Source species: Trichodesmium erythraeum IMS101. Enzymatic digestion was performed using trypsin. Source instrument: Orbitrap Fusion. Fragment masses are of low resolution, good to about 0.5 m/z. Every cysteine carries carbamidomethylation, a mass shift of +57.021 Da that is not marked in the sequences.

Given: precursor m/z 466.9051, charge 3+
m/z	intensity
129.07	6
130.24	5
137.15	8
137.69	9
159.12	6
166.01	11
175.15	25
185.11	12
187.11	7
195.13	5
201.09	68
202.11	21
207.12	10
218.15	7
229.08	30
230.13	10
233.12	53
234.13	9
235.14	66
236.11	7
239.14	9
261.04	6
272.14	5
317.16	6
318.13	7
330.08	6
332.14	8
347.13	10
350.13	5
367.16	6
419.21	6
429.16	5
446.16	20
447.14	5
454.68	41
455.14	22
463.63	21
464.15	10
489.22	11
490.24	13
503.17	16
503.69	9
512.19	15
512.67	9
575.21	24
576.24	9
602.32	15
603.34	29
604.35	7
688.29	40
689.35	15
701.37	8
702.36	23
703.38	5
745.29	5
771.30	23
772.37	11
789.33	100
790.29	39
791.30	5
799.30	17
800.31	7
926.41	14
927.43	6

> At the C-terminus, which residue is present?
Arginine [R].

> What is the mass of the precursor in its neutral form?
The m/z less the proton mass (1.00728), all multiplied by 3, is 1397.693 Da.

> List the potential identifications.
FIDPHTIEVGDR
Reliability: 99%

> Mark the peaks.
175.15 [y1], 233.12 [a2], 261.04 [b2], 272.14 [y2-H2O], 330.08 [y3-NH3], 347.13 [y3], 429.16 [y4-NH3], 446.16 [y4], 447.14 [y4 iso1], 454.68 [y8-H2O 2+], 463.63 [y8 2+], 503.17 [y9-H2O 2+], 512.19 [y9 2+], 575.21 [y5], 576.24 [y5 iso1], 688.29 [y6], 689.35 [y6 iso1], 771.30 [y7-H2O], 772.37 [y7-H2O iso1], 789.33 [y7], 790.29 [y7 iso1], 926.41 [y8], 927.43 [y8 iso1]

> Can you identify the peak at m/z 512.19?
Ion y9 2+ is the peak at m/z 512.19: the last 9 residues (PHTIEVGDR), charge 2+.

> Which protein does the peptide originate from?
Glutathione reductase (Tery_4747, Q10VM1), residues 116 to 127.